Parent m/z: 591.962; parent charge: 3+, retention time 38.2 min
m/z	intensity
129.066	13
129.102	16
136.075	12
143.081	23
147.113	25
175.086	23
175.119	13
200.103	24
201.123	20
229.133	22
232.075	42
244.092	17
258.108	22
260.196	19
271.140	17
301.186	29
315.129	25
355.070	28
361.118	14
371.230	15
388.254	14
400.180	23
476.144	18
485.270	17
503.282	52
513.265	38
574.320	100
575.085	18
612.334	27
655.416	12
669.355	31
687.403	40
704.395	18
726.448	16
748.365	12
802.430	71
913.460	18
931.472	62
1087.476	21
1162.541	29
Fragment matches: none
Suggested sequence: unknown
Neutral mass: 1772.864 Da

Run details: Recorded for this sample: method: data-dependent acquisition. Peptides were generated by digestion with trypsin. Fragmentation technique: HCD.